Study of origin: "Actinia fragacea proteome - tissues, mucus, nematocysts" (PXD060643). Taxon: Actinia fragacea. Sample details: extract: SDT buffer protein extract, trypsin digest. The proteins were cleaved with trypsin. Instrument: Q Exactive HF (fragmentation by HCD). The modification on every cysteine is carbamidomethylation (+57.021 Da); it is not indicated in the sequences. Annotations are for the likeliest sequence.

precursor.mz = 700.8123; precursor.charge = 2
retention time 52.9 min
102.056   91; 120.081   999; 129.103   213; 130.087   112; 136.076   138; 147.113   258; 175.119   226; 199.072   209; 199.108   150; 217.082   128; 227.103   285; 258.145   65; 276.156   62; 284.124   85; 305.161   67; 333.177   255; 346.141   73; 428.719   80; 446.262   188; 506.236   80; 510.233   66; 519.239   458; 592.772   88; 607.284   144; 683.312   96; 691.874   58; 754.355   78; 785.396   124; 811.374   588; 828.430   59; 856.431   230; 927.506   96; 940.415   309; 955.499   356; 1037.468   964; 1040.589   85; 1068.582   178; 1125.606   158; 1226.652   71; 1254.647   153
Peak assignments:
| m/z | ion |
|---|---|
| 175.119 | y1 +R |
| 506.236 | y3 +W(+15.99)E |
| 607.284 | y4 +T |
| 754.355 | y5 +F |
| 811.374 | y6 +G |
| 940.415 | y7 +E |
| 1037.468 | y8 +P |
| 519.239 | y8^2+ |
| 592.772 | y9^2+ +F |
| 217.082 | b2 +ES |
| 510.233 | y8-H2O^2+ |
| 199.072 | b2-H2O |
| 346.141 | b3-H2O |
| 102.056 | a1 |
| 199.108 | internal PE-CO |
| 227.103 | internal PE |
| 284.124 | internal PEG |
| 120.081 | imm F |
Rank 1: ESFPEGFTW(+15.99)ER (fair)